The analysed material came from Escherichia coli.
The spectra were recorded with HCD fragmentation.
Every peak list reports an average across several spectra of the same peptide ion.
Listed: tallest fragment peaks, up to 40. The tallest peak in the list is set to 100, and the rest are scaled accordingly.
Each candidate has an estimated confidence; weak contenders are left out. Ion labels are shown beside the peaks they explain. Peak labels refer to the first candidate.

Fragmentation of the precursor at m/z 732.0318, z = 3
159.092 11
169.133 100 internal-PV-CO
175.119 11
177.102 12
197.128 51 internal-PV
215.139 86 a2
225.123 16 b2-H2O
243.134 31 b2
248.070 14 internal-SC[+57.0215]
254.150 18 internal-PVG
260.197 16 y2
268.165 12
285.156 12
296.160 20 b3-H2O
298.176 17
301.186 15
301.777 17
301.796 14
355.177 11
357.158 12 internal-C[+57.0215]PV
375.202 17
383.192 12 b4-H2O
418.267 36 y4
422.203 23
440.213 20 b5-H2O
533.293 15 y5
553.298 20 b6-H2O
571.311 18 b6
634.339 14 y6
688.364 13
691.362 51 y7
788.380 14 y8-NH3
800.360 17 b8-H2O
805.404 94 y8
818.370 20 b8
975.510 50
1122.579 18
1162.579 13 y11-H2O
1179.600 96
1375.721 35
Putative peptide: ELASGLSC[+57.0215]PVGFK[+43.0058]NGTDGTIK
Certainty: 0.90
Modifications: carbamidomethylation on C8 and carbamylation on K13; Calculated monoisotopic mass: 2193.0736 Da; Protein's organism: Escherichia coli